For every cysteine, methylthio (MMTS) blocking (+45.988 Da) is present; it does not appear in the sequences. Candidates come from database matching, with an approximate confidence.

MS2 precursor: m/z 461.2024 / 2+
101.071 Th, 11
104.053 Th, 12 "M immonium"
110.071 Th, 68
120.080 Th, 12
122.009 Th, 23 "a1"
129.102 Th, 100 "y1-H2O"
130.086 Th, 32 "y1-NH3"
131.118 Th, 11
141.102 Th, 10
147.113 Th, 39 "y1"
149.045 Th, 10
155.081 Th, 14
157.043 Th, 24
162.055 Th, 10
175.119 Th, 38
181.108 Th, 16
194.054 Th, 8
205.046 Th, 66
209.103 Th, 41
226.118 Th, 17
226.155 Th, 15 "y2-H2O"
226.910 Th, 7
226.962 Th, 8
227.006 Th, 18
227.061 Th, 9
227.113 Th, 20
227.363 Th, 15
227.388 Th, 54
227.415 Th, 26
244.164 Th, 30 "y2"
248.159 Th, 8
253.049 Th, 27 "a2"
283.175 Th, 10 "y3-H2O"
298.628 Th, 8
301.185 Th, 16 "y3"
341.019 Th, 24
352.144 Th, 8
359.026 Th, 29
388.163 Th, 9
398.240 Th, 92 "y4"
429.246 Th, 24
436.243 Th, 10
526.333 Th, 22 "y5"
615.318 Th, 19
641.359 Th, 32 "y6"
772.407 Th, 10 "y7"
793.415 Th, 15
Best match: CMDKPGPK
Probability: 0.99
Other possibilities: none in contention
Theoretical neutral mass: 920.3918 Da; Share of listed intensity explained: 41%; Bond coverage: 7 of 7; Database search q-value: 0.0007; Protein: Mitochondrial import inner membrane translocase subunit Tim8 A (TIMM8A, O60220); Measured neutral mass: 920.390 Da

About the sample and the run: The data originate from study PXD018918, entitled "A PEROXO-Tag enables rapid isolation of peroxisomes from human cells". Biological source: Homo sapiens. The study introduces a peroxisome-targeted 3XHA epitope tag (PEROXO-Tag) and an anti-HA immunoprecipitation workflow for rapid isolation of peroxisomes from HEK293T cells, characterised by proteomics. Sample details: strain: HEK293T; material: whole-cell lysate; extract: none (whole-cell digest); pool: Control-PEROXO and HA-PEROXO cells combined, high pH fractionated. The digesting enzyme was trypsin. Instrument | Q Exactive HF-X.